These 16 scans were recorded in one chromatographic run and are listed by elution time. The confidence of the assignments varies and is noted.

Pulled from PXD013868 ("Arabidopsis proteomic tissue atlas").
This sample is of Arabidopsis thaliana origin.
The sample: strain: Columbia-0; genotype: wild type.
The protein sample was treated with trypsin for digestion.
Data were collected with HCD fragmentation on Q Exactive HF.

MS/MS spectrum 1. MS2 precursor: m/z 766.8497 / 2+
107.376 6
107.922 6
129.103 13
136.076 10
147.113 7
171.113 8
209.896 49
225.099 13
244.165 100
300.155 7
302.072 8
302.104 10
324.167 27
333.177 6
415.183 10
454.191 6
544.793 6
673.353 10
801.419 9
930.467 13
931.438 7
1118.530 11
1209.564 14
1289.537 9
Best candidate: LGEN(+0.98)GMEQSENVPK
Estimated confidence: high, 90%
Peak assignments:
244.165	y2+
129.103	y1-H2O+
930.467	y8+
1118.530	y10+
673.353	y6+
415.183	b4+
1289.537	b12+
801.419	y7+
171.113	b2+
300.155	b3+
147.113	y1+
454.191	b5-H2O+

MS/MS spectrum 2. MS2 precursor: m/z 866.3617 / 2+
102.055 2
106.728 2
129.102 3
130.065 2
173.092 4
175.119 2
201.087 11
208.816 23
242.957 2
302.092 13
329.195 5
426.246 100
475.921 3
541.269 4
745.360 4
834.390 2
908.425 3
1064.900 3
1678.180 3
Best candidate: AEANDSSM(+15.99)YGFDPPGR as its M+2 isotope
Estimated confidence: high, 90%
Source protein: Serine/threonine protein phosphatase 2A 57 kDa regulatory subunit B' alpha isoform (B'ALPHA, O04375); Position in protein: 16-31; Protein's organism: Arabidopsis thaliana
Peak assignments:
426.246	y4+
201.087	b2+
329.195	y3+
541.269	y5+
173.092	a2+
745.360	y7+
908.425	y8+
102.055	imm(E)
175.119	y1+

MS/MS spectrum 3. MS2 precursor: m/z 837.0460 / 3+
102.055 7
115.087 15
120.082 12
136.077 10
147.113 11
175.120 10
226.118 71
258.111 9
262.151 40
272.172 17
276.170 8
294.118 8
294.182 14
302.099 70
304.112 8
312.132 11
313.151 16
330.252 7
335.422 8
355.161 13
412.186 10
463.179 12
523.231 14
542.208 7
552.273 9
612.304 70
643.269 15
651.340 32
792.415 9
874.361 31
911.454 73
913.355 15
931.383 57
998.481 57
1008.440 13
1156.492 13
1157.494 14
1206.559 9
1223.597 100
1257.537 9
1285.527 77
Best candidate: SSEASHSTSGPQEPQSPYVEEFK as its M+1 isotope
Estimated confidence: very high, 99%
Source protein: Chaperone protein dnaJ 10 (ATJ10, Q8GYX8); Position in protein: 348-370; Protein's organism: Arabidopsis thaliana
Peak assignments:
1223.597	y10+
1285.527	b13+
911.454	y7+
226.118	int. PQ
612.304	y10++
931.383	b10+
998.481	y8+
651.340	y5+
874.361	b9+
313.151	int. PQS
643.269	b13++
913.355	b10-H2O+
1157.494	b12+ isotope
294.182	y2+
1156.492	b12+
355.161	int. PQE
120.082	imm(F)
312.132	int. SHS
147.113	y1+
136.077	imm(Y)
412.186	int. GPQE
552.273	y4+
1257.537	a13+
258.111	int. QE
1206.559	y10-NH3+
304.112	b3+
294.118	int. SHS-H2O
276.170	y2-H2O+
102.055	imm(E)

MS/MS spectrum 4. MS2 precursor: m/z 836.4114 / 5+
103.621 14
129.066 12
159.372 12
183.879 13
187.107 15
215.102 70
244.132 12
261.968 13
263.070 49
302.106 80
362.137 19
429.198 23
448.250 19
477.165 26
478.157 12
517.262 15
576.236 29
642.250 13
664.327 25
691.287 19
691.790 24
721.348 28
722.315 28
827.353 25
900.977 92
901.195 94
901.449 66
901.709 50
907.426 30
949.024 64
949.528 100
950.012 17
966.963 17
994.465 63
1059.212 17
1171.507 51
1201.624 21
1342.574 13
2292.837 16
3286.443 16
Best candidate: VDVDM(+15.99)PEAEGTGDEGKQPAAHEPESQVTTSVRPVQTLVR as its M+2 isotope
Estimated confidence: low, 60%
Competing matches: another sequence or form, low, 40%
Peak assignments:
949.528	y17++ isotope
215.102	b2+
949.024	y17++
576.236	b5+
429.198	b4+
1201.624	y22++
187.107	a2+

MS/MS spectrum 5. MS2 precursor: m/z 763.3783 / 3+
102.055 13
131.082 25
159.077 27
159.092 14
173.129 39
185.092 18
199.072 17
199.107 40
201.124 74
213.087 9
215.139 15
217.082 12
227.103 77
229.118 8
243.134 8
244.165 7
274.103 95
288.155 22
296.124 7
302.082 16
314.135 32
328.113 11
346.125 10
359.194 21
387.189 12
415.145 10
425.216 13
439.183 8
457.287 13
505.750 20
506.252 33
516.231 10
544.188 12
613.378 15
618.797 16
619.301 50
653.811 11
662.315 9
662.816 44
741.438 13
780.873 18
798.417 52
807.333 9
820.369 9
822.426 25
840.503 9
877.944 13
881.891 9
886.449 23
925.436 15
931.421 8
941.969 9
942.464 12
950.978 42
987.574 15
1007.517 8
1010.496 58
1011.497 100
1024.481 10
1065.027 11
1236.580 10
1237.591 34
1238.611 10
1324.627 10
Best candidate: SADIEQDPEESVFVQGVGRPK as its M+1 isotope
Estimated confidence: very high, 99%
Peak assignments:
274.103	b3+
950.978	y17++
159.077	b2+
131.082	a2+
822.426	y15++
886.449	y16++
359.194	a4+
613.378	y6+
987.574	y9+
877.944	y16-NH3++
741.438	y7+
102.055	imm(E)
457.287	y4+
942.464	y17-NH3++
387.189	b4+
1065.027	y19++
328.113	int. EES-H2O
346.125	int. EES
516.231	b5+
840.503	y8+
941.969	y17-H2O++
1007.517	y18++
244.165	y2+

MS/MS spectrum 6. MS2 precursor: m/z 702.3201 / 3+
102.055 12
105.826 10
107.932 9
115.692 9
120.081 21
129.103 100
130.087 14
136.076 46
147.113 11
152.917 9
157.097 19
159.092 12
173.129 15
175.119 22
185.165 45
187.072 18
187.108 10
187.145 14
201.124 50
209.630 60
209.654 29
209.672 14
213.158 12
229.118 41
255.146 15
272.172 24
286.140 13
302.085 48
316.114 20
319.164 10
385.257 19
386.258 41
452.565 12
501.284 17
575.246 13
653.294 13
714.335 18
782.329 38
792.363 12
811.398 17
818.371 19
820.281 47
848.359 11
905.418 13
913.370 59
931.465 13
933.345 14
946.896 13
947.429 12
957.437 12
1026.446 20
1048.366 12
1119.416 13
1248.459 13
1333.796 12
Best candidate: DKYANPEIM(+15.99)IMENGYGDK as its M+1 isotope
Estimated confidence: high, 90%
Peak assignments:
129.103	y1-H2O+
913.370	y8+
136.076	imm(Y)
782.329	y7+
1026.446	y9+
818.371	b7+
130.087	y1-NH3+
931.465	b8+
575.246	b5-NH3+
653.294	y6+
102.055	imm(E)
147.113	y1+
319.164	y3+

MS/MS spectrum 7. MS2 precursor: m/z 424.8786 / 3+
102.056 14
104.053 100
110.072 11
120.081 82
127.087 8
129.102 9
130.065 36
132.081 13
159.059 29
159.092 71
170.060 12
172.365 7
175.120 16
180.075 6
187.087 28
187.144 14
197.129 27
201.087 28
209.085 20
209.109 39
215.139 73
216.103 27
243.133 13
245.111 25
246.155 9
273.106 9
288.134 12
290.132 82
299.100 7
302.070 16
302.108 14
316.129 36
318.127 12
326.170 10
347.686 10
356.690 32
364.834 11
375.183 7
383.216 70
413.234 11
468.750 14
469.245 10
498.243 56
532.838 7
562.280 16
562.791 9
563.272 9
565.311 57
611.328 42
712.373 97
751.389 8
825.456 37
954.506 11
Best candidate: MWEITLDHAR as its M+1 isotope
Estimated confidence: very high, 99%
Peak assignments:
104.053	imm(M)
712.373	y6+
290.132	a2+
215.139	int. IT
159.092	imm(W)
383.216	y3+
498.243	y4+
611.328	y5+
825.456	y7+
316.129	int. WE
356.690	y6++
197.129	int. IT-H2O
562.280	y9-NH3++
175.120	y1+
468.750	y8-H2O++
187.144	int. IT-CO
102.056	imm(E)
243.133	int. EI
318.127	b2+
288.134	int. WE-CO
413.234	y7++
954.506	y8+
110.072	imm(H)
469.245	y8-NH3++
347.686	y6-H2O++
246.155	y2+

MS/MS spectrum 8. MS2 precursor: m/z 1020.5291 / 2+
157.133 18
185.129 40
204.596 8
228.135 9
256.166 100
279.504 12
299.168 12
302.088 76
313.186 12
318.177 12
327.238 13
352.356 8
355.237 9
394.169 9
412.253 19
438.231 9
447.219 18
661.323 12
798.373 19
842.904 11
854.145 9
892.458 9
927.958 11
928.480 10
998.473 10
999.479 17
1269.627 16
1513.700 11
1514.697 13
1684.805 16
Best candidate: AIAVGLEDGTISLHDVENGK as its M+2 isotope
Estimated confidence: very high, 99%
Peak assignments:
256.166	b3+
185.129	b2+
798.373	y7+
412.253	b5+
157.133	a2+
447.219	y4+
999.479	y9+ isotope
1269.627	y12+
327.238	a4+
1514.697	y14+ isotope
661.323	y6+
318.177	y3+
1513.700	y14+
998.473	y9+
228.135	int. AVG
355.237	b4+

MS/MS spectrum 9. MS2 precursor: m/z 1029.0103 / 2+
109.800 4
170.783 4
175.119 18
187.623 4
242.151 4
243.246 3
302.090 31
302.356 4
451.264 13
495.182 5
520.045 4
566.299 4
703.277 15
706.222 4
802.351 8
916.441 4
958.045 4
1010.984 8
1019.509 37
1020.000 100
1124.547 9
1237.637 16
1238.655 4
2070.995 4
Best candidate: QPNDGAHVLSAESLADLYR as its M+1 isotope
Estimated confidence: moderate, 75%
Competing matches: QPN(+0.98)DGAHVLSAESLADLYR, very low, 10%
Deamidation and a 13C precursor both add about 1 Da.
Peak assignments (top candidate):
1020.000	precursor-NH3++
1019.509	b10+
175.119	y1+
1237.637	y11+
703.277	b7-NH3+
451.264	y3+
1124.547	y10+
802.351	b8-NH3+
495.182	b5-NH3+
566.299	y4+

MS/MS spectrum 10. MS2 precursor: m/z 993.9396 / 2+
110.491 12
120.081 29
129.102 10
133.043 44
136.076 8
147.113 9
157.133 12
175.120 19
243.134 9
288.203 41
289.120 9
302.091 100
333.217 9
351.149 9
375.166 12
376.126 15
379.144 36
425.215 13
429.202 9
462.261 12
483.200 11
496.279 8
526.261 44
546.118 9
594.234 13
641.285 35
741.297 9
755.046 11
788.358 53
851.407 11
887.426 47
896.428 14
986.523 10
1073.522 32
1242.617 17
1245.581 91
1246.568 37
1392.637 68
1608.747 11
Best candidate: FAC(+57.02)SQFGDSVVFDTSYR as its M+1 isotope
Estimated confidence: very high, 99%
Peak assignments:
1245.581	y11+
1392.637	y12+
788.358	y6+
887.426	y7+
133.043	imm(C(cam))
526.261	y4+
379.144	b3+
641.285	y5+
1073.522	y9+
120.081	imm(F)
175.120	y1+
376.126	int. C(+57.02)SQ
425.215	y3+
594.234	b5+
741.297	b6+
351.149	a3+
136.076	imm(Y)

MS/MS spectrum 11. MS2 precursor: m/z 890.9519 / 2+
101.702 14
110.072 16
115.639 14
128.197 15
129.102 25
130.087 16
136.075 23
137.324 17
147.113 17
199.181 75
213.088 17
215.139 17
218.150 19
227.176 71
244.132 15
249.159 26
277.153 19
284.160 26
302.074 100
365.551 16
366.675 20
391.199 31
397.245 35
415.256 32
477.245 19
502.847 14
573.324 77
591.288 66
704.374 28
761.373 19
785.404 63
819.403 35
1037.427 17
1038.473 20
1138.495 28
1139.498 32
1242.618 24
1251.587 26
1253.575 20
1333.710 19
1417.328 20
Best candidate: LLSTLLTEM(+15.99)DGLEEAK as its M+2 isotope
Estimated confidence: high, 90%
Peak assignments:
199.181	a2+
227.176	b2+
397.245	b4-H2O+
415.256	b4+
1139.498	y10+ isotope
1138.495	y10+
1251.587	y11+
129.102	y1-H2O+
218.150	y2+
761.373	y7+
147.113	y1+
130.087	y1-NH3+

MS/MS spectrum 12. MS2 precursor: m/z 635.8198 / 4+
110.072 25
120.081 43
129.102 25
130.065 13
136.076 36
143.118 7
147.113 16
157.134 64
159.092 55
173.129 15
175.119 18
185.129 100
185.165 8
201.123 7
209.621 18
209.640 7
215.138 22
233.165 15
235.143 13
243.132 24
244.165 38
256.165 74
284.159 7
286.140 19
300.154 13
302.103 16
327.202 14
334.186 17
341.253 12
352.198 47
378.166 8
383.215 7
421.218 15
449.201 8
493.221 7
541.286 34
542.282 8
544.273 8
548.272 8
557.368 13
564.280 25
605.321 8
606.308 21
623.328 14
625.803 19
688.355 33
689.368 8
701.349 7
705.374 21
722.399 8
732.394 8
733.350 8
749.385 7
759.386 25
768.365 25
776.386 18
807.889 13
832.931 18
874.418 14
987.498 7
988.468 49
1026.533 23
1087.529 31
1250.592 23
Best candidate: QPHFIVWDNSDLVTHEVM(+15.99)GGLK as its M+2 isotope
Estimated confidence: high, 90%
Source protein: Glycerol-3-phosphate dehydrogenase [NAD(+)] GPDHC1, cytosolic (GPDHC1, O22216); Position in protein: 264-285; Protein's organism: Arabidopsis thaliana
Peak assignments:
159.092	imm(W)
120.081	imm(F)
129.102	y1-H2O+
110.072	imm(H)
705.374	b6-NH3+
606.308	b5-NH3+
776.386	b13++
147.113	y1+
623.328	b5+
605.321	b5-H2O+
544.273	y15+++
722.399	b6+
987.498	y9+
493.221	b4-NH3+
701.349	y13++
749.385	y7+

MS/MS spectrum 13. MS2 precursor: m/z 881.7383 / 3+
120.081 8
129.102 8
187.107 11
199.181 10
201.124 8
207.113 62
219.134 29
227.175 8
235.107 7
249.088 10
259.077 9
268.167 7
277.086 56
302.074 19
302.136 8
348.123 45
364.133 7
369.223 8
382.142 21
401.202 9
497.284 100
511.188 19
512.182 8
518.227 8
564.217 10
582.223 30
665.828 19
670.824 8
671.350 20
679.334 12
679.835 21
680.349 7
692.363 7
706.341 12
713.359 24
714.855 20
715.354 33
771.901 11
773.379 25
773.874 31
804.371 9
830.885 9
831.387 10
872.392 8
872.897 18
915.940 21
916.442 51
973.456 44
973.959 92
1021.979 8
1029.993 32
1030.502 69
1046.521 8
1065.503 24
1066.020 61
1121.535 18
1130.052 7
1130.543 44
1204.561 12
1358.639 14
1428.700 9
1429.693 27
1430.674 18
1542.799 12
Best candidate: SFM(+15.99)EAIDAVDNGINRYDTDQPPR as its M+3 isotope
Estimated confidence: high, 85%
Competing matches: SFM(+15.99)EAIDAVDN(+0.98)GINRYDTDQPPR as its M+2 isotope, very low, 10%
Deamidation and a 13C precursor both add about 1 Da.
Peak assignments (top candidate):
497.284	y4+
973.959	y17++ isotope
1030.502	y18++ isotope
207.113	a2+
916.442	b9-CH4SO+
348.123	int. M(+15.99)EA
973.456	y17++
1029.993	y18++
773.874	y13++ isotope
582.223	b5+
773.379	y13++
713.359	y6+
1065.503	y19++
679.835	y11-NH3++ isotope
382.142	b3+
915.940	y16++
511.188	b4+
1121.535	y20-NH3++
679.334	y11-NH3++
564.217	b5-H2O+
831.387	y14++ isotope
830.885	y14++
369.223	y3+
120.081	imm(F)
518.227	b5-CH4SO+
1130.052	y20++
364.133	b3-H2O+
235.107	b2+

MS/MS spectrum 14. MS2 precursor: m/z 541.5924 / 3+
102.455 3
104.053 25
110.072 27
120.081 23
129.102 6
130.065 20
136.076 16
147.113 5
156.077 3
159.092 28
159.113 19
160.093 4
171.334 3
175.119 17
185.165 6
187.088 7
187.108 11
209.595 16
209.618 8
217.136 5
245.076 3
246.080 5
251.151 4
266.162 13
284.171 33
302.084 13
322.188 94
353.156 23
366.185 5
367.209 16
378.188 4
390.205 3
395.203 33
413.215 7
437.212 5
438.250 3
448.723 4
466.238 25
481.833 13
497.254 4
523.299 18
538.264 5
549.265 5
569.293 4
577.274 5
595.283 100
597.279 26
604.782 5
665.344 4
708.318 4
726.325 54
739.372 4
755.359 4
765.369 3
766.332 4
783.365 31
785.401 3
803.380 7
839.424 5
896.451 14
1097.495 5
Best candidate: TNHIMWLMGTDFR as its M+1 isotope
Estimated confidence: very high, 99%
Peak assignments:
595.283	y5+
322.188	y2+
726.325	y6+
783.365	b6+
159.092	imm(W)
110.072	imm(H)
597.279	b5+
104.053	imm(M)
466.238	b4+
120.081	imm(F)
353.156	b3+
175.119	y1+
896.451	b7+
577.274	y5-H2O+
437.212	y3+
839.424	y7+
538.264	y4+
448.723	b7++
708.318	y6-H2O+
766.332	b6-NH3+
160.093	imm(W) isotope
251.151	int. HI

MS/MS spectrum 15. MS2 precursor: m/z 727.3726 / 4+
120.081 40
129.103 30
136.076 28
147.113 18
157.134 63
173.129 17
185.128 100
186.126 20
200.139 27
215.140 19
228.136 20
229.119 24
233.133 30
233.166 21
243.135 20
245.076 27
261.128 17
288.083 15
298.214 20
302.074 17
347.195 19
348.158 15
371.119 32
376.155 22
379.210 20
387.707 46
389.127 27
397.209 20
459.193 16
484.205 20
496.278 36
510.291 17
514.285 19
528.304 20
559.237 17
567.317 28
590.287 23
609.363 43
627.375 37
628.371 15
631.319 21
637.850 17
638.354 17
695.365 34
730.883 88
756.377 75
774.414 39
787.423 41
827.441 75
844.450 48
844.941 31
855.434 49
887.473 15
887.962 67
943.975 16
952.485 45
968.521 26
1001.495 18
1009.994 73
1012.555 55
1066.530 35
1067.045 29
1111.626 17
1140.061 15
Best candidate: IAIETVM(+15.99)IDESNLADYVGKPVFHAEK as its M+1 isotope
Estimated confidence: very high, 99%
Peak assignments:
185.128	b2+
730.883	y13++
827.441	y7+
1009.994	y18++
887.962	y16++
157.134	a2+
1012.555	y9+
844.450	y15++
952.485	y17++
609.363	b6-H2O+
787.423	y14++
120.081	imm(F)
774.414	b7+
627.375	b6+
1066.530	y19++
695.365	y12++
129.103	y1-H2O+
233.133	int. M(+15.99)I-CO
136.076	imm(Y)
245.076	int. DE
200.139	int. NL-CO
229.119	int. ID
376.155	int. M(+15.99)ID
631.319	y5+
243.135	int. IE
298.214	b3+
228.136	int. NL
528.304	b5+
186.126	int. GK
347.195	y3+
215.140	int. IE-CO
147.113	y1+
1001.495	y18-NH3++
261.128	int. M(+15.99)I
510.291	b5-H2O+
1111.626	y10+
638.354	y11++ isotope
637.850	y11++
943.975	y17-NH3++
1140.061	y20++
348.158	int. TVM(+15.99)

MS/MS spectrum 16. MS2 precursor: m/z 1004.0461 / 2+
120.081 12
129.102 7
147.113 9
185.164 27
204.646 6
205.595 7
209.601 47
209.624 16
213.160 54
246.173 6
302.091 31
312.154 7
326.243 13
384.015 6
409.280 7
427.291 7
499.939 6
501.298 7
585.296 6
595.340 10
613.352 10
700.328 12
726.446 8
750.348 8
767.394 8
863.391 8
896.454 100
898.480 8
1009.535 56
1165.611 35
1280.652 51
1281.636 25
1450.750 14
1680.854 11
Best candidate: VILTEGIDGVLPVDYFQK as its M+1 isotope
Estimated confidence: very high, 99%
Peak assignments:
896.454	y7+
1009.535	y8+
213.160	b2+
1280.652	y11+
1165.611	y10+
185.164	a2+
1450.750	y13+
326.243	b3+
700.328	y5+
120.081	imm(F)
1680.854	y15+
613.352	b6+
595.340	b6-H2O+
147.113	y1+
898.480	b9+
750.348	int. PVDYFQ
726.446	b7+
427.291	b4+
129.102	y1-H2O+
409.280	b4-H2O+
312.154	int. PVD
585.296	y4+